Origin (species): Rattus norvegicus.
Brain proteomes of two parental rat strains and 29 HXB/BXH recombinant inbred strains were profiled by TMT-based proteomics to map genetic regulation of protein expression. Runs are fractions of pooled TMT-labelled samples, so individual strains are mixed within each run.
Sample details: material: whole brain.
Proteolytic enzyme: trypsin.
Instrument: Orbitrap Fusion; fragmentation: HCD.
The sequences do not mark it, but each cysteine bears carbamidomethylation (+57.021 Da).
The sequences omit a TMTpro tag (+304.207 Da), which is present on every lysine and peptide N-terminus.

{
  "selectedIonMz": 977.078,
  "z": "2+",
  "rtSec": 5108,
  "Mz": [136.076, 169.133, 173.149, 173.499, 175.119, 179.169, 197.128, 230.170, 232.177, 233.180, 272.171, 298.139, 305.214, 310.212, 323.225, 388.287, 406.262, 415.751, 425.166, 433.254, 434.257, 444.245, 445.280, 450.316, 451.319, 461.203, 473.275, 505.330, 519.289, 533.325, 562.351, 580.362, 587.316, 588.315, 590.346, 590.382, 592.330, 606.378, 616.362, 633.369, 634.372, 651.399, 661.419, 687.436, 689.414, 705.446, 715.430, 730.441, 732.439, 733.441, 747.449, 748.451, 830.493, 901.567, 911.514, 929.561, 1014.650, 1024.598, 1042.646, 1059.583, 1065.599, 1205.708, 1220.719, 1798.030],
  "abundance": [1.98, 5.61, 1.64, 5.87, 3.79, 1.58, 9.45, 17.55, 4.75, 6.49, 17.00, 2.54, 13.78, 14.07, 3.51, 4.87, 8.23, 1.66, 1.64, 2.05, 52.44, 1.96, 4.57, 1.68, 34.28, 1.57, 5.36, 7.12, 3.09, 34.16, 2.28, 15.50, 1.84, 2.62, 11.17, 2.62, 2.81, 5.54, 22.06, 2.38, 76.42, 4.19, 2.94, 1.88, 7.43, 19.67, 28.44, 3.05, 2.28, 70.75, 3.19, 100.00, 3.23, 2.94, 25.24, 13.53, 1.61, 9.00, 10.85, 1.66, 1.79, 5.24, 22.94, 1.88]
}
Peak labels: 451.319: y1+ +K, 580.362: y2+ +E, 651.399: y3+ +A, 748.451: y4+ +P, 911.514: y5+ +Y, 1024.598: y6+ +L, 1220.719: y8+ +PV, 434.257: b1+ +E, 533.325: b2+ +V, 634.372: b3+ +T, 733.441: b4+ +V, 830.493: b5+ +P, 929.561: b6+ +V, 1042.646: b7+ +L, 1205.708: b8+ +Y, 562.351: y2-H2O+, 730.441: y4-H2O+, 616.362: b3-H2O+, 715.430: b4-H2O+, 406.262: a1+, 505.330: a2+, 606.378: a3+, 705.446: a4+, 901.567: a6+, 1014.650: a7+, 169.133: int VP-CO, 197.128: int VP, 298.139: int PAE, 310.212: int PVL, 461.203: int YPAE, 473.275: int PVLY, 136.076: Imm-Y, 305.214: cleaved tag
Assignment: EVTVPVLYPAEK
How sure: 99%
Formula: C79[13C]14H151N15[15N]4O25
Theoretical neutral mass: 1952.1480 Da
Explained intensity: 83%
Cleavages seen: 11 of 11
Source protein: Cell surface glycoprotein MUC18 (Mcam, Q9EPF2)
Residues: 242-253
Measured neutral mass: 1952.141 Da
Residues the ladder does not order: none